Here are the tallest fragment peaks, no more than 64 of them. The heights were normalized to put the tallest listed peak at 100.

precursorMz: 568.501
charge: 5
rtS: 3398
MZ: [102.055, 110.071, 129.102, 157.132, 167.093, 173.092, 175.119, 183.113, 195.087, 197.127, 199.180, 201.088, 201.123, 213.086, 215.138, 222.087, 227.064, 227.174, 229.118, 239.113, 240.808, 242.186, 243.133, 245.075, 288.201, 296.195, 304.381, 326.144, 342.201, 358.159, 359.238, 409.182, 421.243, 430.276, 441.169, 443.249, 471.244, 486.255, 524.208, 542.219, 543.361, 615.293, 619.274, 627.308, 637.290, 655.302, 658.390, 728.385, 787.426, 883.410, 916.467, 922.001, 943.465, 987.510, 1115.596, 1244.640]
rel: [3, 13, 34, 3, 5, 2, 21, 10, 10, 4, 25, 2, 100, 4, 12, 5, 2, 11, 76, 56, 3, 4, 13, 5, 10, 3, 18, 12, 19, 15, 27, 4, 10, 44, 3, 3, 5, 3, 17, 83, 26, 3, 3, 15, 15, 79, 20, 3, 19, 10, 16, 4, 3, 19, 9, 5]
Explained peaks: no assignments
Likeliest peptide: none found
Precursor neutral mass: 2837.469 Da

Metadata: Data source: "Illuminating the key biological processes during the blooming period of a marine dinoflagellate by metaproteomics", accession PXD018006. The analysed material came from Prorocentrum donghaiense. Sample details: material: cells (field phytoplankton); setting: coastal sea, dinoflagellate bloom area; extract: tryptic peptides, high-pH reversed-phase fraction. The protein sample was treated with trypsin for digestion. For these measurements the instrument was Q Exactive HF and fragmentation was done by HCD.